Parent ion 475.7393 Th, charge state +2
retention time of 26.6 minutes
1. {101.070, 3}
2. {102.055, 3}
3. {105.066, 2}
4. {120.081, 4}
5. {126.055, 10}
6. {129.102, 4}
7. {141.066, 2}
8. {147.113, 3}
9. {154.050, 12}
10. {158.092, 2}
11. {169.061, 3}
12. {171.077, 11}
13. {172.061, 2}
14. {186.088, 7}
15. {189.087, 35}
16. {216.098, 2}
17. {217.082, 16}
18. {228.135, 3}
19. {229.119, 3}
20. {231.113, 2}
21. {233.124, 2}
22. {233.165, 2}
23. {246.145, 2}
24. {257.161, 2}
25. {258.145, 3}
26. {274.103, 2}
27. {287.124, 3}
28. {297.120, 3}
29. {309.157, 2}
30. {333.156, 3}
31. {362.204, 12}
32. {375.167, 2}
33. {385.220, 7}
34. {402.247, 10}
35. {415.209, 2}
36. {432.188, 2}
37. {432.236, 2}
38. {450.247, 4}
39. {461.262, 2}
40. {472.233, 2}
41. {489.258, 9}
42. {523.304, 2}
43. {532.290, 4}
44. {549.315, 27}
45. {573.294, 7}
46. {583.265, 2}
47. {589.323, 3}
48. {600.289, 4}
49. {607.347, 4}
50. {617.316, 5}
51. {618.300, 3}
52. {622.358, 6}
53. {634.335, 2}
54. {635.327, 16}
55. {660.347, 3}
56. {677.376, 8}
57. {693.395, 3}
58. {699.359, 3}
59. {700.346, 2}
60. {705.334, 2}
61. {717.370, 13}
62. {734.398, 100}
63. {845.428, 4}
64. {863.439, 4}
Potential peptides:
  SEGQFRQV: secure, 99%
Modified residues: none; Calculated monoisotopic mass: 949.4617 Da; Explained intensity: 64%; Backbone bonds with an ion: 6 of 7; Source protein: Protein argonaute-3 (AGO3, Q9H9G7); Protein positions: 673-680; Organism: Homo sapiens; Observed mass: 949.464 Da
Ion assignments: y2+ (246.15); y3+ (402.25); y4+ (549.32); y5+ (677.38); y6+ (734.40); y7+ (863.44); b2+ (217.08); b3+ (274.10); b6+ (705.33); y2-H2O+ (228.14); y2-NH3+ (229.12); y3-NH3+ (385.22); y4-NH3+ (532.29); y5-NH3+ (660.35); y6-NH3+ (717.37); y7-H2O+ (845.43); a2+ (189.09); int GQ-CO (158.09); int GQ (186.09); int GQF (333.16); int QFR (432.24); int GQFR (489.26); immonium Q (101.07); immonium E (102.06); immonium F (120.08)

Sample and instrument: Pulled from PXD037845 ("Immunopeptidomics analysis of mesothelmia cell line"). The material is from Homo sapiens. Digestion: none; peptides measured without protease treatment. Source instrument: Orbitrap Fusion.